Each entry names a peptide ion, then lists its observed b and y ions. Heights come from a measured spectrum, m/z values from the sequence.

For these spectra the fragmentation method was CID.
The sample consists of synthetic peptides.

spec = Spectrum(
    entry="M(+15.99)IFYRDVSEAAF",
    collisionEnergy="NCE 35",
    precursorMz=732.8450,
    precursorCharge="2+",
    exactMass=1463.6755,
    productMz=[237.123,261.127,308.160,408.195,437.203,471.231,514.747,524.235,529.251,571.258,579.268,614.787,623.304,650.306,659.327,842.387,894.432,941.455,1028.487,1057.495,1157.530,1204.563,1228.567,1299.604],
    rel=[2.00,2.00,2.00,1.00,2.00,1.00,2.00,3.00,1.00,2.00,14.00,91.02,3.00,100.00,2.00,2.00,2.00,11.00,10.00,2.00,9.00,3.00,9.00,2.00],
    ion=["y2","b2","y3","b3","y4","b7++","b8++","y5","y9++","b4","b9++","b10++","y6","b11++","y11++","b6","y8","b7","b8","y9","b9","y10","b10","b11"]
)

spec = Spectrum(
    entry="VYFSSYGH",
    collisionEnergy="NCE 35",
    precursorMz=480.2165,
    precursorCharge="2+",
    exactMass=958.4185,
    productMz=[263.139,349.151,376.162,410.207,430.682,463.194,497.239,550.226,584.271,697.294,860.357],
    rel=[38.99,2.00,5.00,9.00,3.00,12.00,2.00,20.00,1.00,100.00,4.00],
    ion=["b2","y6++","y3","b3","y7++","y4","b4","y5","b5","y6","y7"]
)

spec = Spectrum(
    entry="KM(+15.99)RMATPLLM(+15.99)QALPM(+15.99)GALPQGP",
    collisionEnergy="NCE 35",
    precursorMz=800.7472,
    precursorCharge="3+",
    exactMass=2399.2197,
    productMz=[398.203,511.287,529.796,603.314,702.862,735.364,759.404,786.381,883.434,945.501,996.518,1002.019,1050.545,1114.575,1143.085],
    rel=[16.00,2.00,3.00,3.00,4.00,2.00,21.00,2.00,10.00,7.00,1.00,100.00,2.00,29.00,16.00],
    ion=["y4","y5","b9++","b10++","b12++","b6","b13++","y8","y9","b8","y10","b18++","b19++","b20++","b21++"]
)

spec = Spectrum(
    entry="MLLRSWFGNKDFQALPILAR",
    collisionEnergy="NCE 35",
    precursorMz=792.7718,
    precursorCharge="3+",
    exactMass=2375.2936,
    productMz=[245.132,246.156,285.192,341.734,358.216,359.240,377.253,441.282,467.752,472.324,496.263,514.317,514.816,553.284,569.377,572.330,601.349,617.332,636.377,674.845,682.461,693.399,721.909,748.379,753.498,787.428,812.409,847.927,881.557,888.483,904.469,931.999,934.497,952.996,991.518,1009.538,1010.050,1028.625,1066.080,1066.592,1101.598,1105.561,1123.134,1143.652,1233.656,1271.747,1348.683],
    rel=[6.00,3.00,1.00,3.00,13.00,5.00,1.00,3.00,3.00,11.00,2.00,15.00,6.00,5.00,100.00,7.00,13.00,7.00,18.01,74.02,42.99,8.00,10.00,30.00,77.98,4.00,12.00,11.00,43.99,4.00,28.00,6.00,50.00,7.00,16.00,10.00,12.00,54.00,6.00,7.00,10.00,29.00,8.00,37.01,7.00,1.00,5.00],
    ion=["b2","y2","y5++","y6++","b3","y3","y7++","y8++","b7++","y4","b8++","b4","y9++","b9++","y5","y10++","b5","b10++","y11++","b11++","y6","y12++","y13++","b12++","y7","b6","b13++","b14++","y8","y15++","b15++","y16++","b7","b16++","b8","b17++","y17++","y9","b18++","y18++","b19++","b9","y19++","y10","b10","y11","b11"]
)

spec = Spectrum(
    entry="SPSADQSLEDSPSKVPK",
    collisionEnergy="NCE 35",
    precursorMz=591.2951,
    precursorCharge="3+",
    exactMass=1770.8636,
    productMz=[185.092,244.166,272.124,328.211,343.161,371.727,429.240,458.188,471.329,493.761,550.303,558.361,586.247,655.414,657.849,673.279,715.326,742.446,750.881,764.860,786.363,794.397,813.386,842.923,857.473,915.405,986.515,1030.432],
    rel=[10.00,8.00,5.00,4.00,7.00,8.00,6.00,6.00,5.00,4.00,6.00,14.00,5.00,9.00,12.00,3.00,37.01,6.00,30.00,6.00,20.00,100.00,3.00,7.00,4.00,2.00,3.00,4.00],
    ion=["b2","y2","b3","y6++","b4","y7++","y8++","b5","y4","y9++","y10++","y5","b6","y6","y12++","b7","b14++","y7","y14++","b15++","b8","y15++","b16++","y16++","y8","b9","y9","b10"]
)

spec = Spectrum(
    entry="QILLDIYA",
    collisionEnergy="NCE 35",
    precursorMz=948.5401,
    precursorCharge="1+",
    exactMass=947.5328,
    productMz=[355.234,468.318,481.229,583.345,594.313,696.429,707.397,859.492],
    rel=[4.00,4.00,2.00,33.01,7.00,100.00,9.00,85.01],
    ion=["b3","b4","y4","b5","y5","b6","y6","b7"]
)

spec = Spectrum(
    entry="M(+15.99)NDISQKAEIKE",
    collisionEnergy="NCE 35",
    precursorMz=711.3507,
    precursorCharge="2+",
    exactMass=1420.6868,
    productMz=[262.086,276.155,359.211,377.113,389.239,452.713,490.197,517.235,518.282,523.298,573.777,577.229,580.812,589.319,637.824,717.414,833.382,845.473,904.419,932.505,1033.462,1045.589,1146.546,1160.616,1274.659],
    rel=[14.00,32.01,6.00,41.99,36.01,1.00,21.00,9.00,13.00,5.00,8.00,5.00,7.00,23.00,15.00,7.00,6.00,7.00,14.00,56.01,70.02,23.00,100.00,9.00,2.00],
    ion=["b2","y2","y6++","b3","y3","b8++","b4","b9++","y4","y9++","b10++","b5","y10++","y5","b11++","y6","b7","y7","b8","y8","b9","y9","b10","y10","y11"]
)

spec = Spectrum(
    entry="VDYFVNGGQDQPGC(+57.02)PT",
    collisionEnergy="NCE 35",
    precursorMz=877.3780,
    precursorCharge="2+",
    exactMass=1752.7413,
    productMz=[377.149,378.166,434.170,525.234,531.223,624.303,659.282,738.346,774.309,795.367,852.389,902.367,959.389,980.447,1016.410,1095.474,1130.453,1223.533,1229.521,1320.585,1376.590,1377.607,1537.638,1539.653],
    rel=[4.00,7.00,2.00,17.00,85.99,34.01,14.00,21.00,17.00,12.00,10.00,6.00,7.00,15.00,21.00,13.00,54.98,100.00,15.00,3.00,7.00,8.00,81.98,2.00],
    ion=["y3","b3","y4","b4","y5","b5","y6","b6","y7","b7","b8","y8","y9","b9","y10","b10","y11","b11","y12","b12","y13","b13","b14","y14"]
)

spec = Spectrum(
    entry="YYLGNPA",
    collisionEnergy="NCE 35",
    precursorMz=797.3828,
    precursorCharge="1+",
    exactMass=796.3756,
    productMz=[301.151,327.134,358.172,440.218,471.256,497.239,611.282,634.320,708.335],
    rel=[4.00,7.00,3.00,6.00,17.00,2.00,100.00,1.00,8.00],
    ion=["y3","b2","y4","b3","y5","b4","b5","y6","b6"]
)